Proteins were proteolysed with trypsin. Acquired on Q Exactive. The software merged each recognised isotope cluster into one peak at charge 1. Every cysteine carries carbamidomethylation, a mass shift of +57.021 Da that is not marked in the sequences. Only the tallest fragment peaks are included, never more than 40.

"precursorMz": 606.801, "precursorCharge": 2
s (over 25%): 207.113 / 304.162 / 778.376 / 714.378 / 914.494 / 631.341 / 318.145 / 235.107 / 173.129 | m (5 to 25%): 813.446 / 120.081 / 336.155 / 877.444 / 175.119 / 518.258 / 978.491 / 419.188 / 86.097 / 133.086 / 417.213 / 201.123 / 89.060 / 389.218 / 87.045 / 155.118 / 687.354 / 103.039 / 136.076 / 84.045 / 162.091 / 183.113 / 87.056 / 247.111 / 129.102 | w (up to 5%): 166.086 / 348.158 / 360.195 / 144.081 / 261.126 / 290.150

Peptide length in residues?
Peptide length = 10 residues.

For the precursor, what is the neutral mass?
In daltons, 1211.587, from (m/z − 1.00728) × 2.

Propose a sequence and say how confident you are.
SFTVM[Oxidation]LVDER - 0.99

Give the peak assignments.
* 84.045 = Imm-E-H2O
* 86.097 = Imm-L/I
* 120.081 = Imm-F
* 173.129 = internal TV-CO
* 175.119 = y1+
* 183.113 = internal TV-H2O
* 201.123 = internal TV
* 207.113 = a2+
* 235.107 = b2+
* 247.111 = internal VM[Oxidation]
* 261.126 = internal M[Oxidation]L
* 304.162 = y2+
* 318.145 = b3-H2O+
* 336.155 = b3+
* 348.158 = internal TVM[Oxidation]
* 360.195 = internal VM[Oxidation]L
* 417.213 = b4-H2O+
* 419.188 = y3+
* 518.258 = y4+
* 631.341 = y5+
* 714.378 = y6-CH4SO+
* 778.376 = y6+
* 813.446 = y7-CH4SO+
* 877.444 = y7+
* 914.494 = y8-CH4SO+
* 978.491 = y8+